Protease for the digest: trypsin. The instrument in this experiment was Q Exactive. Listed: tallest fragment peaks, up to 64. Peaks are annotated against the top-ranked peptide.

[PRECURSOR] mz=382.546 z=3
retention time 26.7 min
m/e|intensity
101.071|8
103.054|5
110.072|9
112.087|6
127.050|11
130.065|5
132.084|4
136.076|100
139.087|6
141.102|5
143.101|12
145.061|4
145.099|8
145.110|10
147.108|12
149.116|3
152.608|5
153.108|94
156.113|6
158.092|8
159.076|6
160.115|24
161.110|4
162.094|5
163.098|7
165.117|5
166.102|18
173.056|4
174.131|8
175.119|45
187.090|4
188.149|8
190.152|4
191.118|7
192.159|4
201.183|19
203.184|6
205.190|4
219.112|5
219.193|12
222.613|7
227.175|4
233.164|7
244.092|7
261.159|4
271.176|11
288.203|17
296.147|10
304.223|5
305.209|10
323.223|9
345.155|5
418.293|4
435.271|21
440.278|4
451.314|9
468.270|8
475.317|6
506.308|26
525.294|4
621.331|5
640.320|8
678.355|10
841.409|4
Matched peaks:
175.12 → y1
288.20 → y2
435.27 → y3
506.31 → y4
621.33 → y5
678.36 → y6
468.27 → b1
525.29 → b2
640.32 → b3
158.09 → y1-NH3
271.18 → y2-NH3
440.28 → a1
244.09 → int(GDA)
112.09 → R-NH3 immonium
136.08 → Y immonium
First choice: [iTRAQ8plex]-YGDAFIR
Reliability: near certain, 99%
Mods: an iTRAQ 8-plex tag on the N-terminus
Molecular formula: C46[13C]7H80N13[15N]O14
Monoisotopic mass: 1144.6184 Da
Matched intensity: 39%
Bonds covered: 6 of 6
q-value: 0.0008